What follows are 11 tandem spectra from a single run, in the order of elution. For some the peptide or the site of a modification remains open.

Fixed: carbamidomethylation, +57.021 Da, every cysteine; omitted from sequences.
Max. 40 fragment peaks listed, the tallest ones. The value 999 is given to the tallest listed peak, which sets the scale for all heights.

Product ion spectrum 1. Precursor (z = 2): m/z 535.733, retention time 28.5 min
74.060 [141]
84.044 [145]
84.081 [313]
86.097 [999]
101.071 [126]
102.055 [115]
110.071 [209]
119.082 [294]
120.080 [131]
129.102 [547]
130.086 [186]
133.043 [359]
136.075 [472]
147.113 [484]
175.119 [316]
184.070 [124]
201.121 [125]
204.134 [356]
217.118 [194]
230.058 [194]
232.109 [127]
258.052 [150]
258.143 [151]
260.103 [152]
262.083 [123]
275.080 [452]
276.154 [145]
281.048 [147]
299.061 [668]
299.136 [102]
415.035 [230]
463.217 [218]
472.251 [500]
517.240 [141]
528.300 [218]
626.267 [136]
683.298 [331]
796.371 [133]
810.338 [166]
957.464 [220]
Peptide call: CNIGYSGDGK, 0.98
PTMs: only the fixed ones; Formula: C43H67N13O17S; Calculated mass: 1069.4499 Da; Backbone bonds with an ion: 6 of 9; Residues whose order the peaks leave open: C1-N2, S6-D8
Ions assigned: Imm-L/I = 86.097, y1-H2O = 129.102, y1 = 147.113, Imm-Y = 136.075, b2 = 275.080, a1 = 133.043, y2 = 204.134, y7 = 683.298, Imm-K-NH3 = 84.081, y5 = 463.217, y1-NH3 = 130.086, b2-NH3 = 258.052, y6 = 626.267, y8 = 796.371, y5(2+) = 232.109

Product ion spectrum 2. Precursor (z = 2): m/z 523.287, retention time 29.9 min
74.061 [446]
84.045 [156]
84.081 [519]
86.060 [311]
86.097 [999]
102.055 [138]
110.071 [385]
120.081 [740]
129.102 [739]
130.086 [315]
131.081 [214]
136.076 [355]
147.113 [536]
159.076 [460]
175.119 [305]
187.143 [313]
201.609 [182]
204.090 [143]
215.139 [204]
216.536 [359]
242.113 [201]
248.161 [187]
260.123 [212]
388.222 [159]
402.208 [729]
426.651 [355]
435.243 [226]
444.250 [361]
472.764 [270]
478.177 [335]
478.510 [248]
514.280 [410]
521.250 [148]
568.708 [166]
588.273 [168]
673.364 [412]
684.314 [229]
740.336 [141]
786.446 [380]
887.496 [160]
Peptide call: TGTLERPGSK, 0.99
PTMs: none; Formula: C43H76N14O16; Calculated mass: 1044.5564 Da; Backbone bonds with an ion: 6 of 9; Residues whose order the peaks leave open: E5-R6, P7-S9
Ions assigned: Imm-L/I = 86.097, y1-H2O = 129.102, y1 = 147.113, Imm-K-NH3 = 84.081, b2 = 159.076, a1 = 74.061, y6 = 673.364, precursor-H2O(2+) = 514.280, y7 = 786.446, y8(2+) = 444.250, y1-NH3 = 130.086, internal TL-CO = 187.143, y9(2+) = 472.764, y8-H2O(2+) = 435.243, a2 = 131.081, b3 = 260.123, internal TL = 215.139, b3-H2O = 242.113, y8 = 887.496, y4 = 388.222, Imm-E-H2O = 84.045, Imm-E = 102.055

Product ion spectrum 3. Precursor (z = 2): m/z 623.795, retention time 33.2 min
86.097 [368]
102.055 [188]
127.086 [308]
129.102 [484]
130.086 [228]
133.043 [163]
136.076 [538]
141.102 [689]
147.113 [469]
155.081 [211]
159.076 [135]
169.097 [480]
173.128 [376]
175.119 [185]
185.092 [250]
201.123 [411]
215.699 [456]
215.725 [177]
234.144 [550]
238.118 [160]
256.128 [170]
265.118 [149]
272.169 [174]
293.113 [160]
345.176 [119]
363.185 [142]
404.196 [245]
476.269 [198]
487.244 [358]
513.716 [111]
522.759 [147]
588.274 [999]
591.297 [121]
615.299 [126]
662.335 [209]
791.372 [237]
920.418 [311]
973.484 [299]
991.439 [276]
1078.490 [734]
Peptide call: APSAEEAD[+14.0157]VESK, 0.65 or other, 0.35
Ions assigned: y11(2+) = 588.274, y10 = 1078.490, a2 = 141.102, y2 = 234.144, y1-H2O = 129.102, b2 = 169.097, y1 = 147.113, y8 = 920.418, internal PS = 185.092, y7 = 791.372, y1-NH3 = 130.086, y6 = 662.335, Imm-E = 102.055, b3 = 256.128, b3-H2O = 238.118, y3 = 363.185, internal SA = 159.076, y5 = 591.297, y3-H2O = 345.176

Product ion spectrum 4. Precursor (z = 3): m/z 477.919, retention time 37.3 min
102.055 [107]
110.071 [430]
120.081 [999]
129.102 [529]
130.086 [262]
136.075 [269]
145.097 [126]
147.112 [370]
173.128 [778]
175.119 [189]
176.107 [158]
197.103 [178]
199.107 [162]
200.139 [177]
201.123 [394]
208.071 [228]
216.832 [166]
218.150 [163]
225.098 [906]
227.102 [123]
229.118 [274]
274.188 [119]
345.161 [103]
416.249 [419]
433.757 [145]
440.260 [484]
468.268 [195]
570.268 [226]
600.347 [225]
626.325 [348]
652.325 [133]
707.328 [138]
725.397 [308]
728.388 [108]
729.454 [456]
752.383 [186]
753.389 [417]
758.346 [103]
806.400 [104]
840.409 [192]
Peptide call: none found

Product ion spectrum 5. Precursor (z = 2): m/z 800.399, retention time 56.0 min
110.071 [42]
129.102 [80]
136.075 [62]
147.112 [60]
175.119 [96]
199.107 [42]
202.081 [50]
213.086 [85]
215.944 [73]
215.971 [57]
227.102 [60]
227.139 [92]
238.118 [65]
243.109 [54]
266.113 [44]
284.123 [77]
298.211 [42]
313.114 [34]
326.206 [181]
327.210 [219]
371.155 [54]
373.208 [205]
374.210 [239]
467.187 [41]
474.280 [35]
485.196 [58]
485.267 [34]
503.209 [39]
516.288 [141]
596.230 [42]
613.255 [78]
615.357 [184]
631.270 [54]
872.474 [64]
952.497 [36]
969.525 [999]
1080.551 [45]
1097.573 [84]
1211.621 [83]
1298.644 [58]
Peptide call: E[+14.0157]SASNQPAWVNNLR, 0.90
PTMs: methylation on E1; Formula: C68H106N22O23; Calculated mass: 1598.7801 Da; Backbone bonds with an ion: 7 of 13; Residues whose order the peaks leave open: E1-S4, A8-W9, N11-L13
Ions assigned: y8 = 969.525, y5 = 615.357, y4 = 516.288, y1 = 175.119, b2-H2O = 213.086, y10 = 1211.621, b6-H2O = 613.255, b3-H2O = 284.123, y7 = 872.474, b5-H2O = 485.196, internal NQ = 243.109, b4-H2O = 371.155, b6 = 631.270, internal SN = 202.081, y9-NH3 = 1080.551, b5 = 503.209, y8-NH3 = 952.497, y8(2+) = 485.267

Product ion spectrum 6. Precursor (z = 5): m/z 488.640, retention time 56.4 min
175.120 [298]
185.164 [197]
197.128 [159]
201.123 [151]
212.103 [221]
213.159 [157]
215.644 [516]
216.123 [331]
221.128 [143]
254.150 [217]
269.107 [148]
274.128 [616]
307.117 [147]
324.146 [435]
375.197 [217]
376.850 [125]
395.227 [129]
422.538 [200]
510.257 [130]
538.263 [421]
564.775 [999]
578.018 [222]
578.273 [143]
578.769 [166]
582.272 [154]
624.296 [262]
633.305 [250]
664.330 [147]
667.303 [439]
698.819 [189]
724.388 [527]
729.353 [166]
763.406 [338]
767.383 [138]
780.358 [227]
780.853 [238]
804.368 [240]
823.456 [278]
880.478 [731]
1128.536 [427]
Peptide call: unknown

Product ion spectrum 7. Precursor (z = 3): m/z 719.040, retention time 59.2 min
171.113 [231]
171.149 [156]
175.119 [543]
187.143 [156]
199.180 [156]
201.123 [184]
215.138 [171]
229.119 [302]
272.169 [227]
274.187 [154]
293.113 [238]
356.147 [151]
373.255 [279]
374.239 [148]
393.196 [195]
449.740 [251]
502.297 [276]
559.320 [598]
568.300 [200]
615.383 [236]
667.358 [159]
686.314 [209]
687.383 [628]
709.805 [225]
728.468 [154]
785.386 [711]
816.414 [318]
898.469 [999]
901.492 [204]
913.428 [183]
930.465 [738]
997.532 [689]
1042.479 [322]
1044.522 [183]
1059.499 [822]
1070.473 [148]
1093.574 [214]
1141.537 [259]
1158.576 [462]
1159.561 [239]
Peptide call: unassigned

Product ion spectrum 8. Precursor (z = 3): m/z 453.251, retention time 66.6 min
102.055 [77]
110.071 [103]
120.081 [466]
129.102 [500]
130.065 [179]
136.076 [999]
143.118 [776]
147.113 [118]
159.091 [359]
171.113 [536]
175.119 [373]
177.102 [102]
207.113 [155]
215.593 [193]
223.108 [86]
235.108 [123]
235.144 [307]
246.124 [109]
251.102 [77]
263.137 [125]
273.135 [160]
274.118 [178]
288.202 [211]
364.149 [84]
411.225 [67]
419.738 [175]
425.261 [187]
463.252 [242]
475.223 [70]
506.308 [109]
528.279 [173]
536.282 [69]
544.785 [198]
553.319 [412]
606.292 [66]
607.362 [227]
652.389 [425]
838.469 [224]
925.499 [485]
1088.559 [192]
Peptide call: VAVYSWVQHVR[+14.0157], 0.35 or other, 0.65
Ions assigned: Imm-Y = 136.076, a2 = 143.118, b2 = 171.113, y7 = 925.499, y5 = 652.389, y4 = 553.319, Imm-W = 159.091, internal VY-CO = 235.144, y7(2+) = 463.252, y6 = 838.469, y2 = 288.202, y8(2+) = 544.785, y8 = 1088.559, y3 = 425.261, internal SW = 274.118, y6(2+) = 419.738, internal VY = 263.137, internal SW-CO = 246.124, Imm-H = 110.071, internal YS-CO = 223.108, internal YS = 251.102, y6-NH3(2+) = 411.225

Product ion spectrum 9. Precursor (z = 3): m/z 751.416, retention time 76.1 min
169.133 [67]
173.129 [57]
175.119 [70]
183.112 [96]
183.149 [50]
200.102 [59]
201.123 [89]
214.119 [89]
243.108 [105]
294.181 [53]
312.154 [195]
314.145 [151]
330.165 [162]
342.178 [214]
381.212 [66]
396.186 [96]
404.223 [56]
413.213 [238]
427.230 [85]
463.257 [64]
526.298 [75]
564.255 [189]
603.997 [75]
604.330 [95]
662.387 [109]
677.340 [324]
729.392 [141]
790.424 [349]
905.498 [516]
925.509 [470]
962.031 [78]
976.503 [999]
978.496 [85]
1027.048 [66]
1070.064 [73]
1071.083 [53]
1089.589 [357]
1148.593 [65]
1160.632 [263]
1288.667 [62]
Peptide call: no confident match

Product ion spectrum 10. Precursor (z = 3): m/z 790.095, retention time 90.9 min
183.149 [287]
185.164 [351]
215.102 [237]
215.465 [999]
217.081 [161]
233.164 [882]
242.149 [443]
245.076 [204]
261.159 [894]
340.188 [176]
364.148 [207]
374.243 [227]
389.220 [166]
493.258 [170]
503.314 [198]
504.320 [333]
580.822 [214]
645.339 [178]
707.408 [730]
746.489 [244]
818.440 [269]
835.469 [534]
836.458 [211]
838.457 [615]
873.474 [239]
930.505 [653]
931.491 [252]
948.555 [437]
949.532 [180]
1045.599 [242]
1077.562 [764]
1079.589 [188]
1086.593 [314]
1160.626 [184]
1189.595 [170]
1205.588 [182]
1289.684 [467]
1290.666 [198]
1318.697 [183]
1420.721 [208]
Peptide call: unassigned

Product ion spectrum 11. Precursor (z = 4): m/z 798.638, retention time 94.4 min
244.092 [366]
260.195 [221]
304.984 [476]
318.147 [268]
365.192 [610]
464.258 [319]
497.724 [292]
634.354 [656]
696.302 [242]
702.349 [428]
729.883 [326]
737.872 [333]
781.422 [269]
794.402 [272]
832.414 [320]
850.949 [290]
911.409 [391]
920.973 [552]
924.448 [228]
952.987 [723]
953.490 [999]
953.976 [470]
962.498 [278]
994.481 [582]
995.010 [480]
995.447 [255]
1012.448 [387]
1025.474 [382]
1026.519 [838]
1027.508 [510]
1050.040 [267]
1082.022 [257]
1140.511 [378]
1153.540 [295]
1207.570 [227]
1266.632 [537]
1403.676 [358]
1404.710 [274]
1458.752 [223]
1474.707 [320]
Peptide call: LNHVGDW[+31.9898]GTQFGM[+15.9949]LIAHLQDEFPNYLK, 0.85 or other, 0.15
PTMs: dioxidation on W7 and oxidation on M13; Formula: C145H211N37O43S; Calculated mass: 3190.5182 Da; Backbone bonds with an ion: 16 of 26; Residues whose order the peaks leave open: L1-H3, G5-G8, G12-M13, D20-E21, P23-Y25, L26-K27
Ions assigned: y16(2+) 13C = 953.490, y17(2+) = 1026.519, y16(2+) = 952.987, y5 = 634.354, b3 = 365.192, y10 = 1266.632, y11(2+) = 702.349, b8 = 911.409, b9 = 1012.448, y8 = 1025.474, b10 = 1140.511, internal QD = 244.092, y11 = 1403.676, y12(2+) = 737.872, y12 = 1474.707, b4 = 464.258, y9 = 1153.540, b9-H2O(2+) = 497.724, y14(2+) = 850.949, y13(2+) = 794.402, y6 = 781.422, internal GM[+15.9949]L = 318.147, y18-NH3(2+) = 1082.022, y2 = 260.195

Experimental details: Protease: trypsin. Mass spectrometer: Q Exactive HF-X. Fragmentation method: HCD.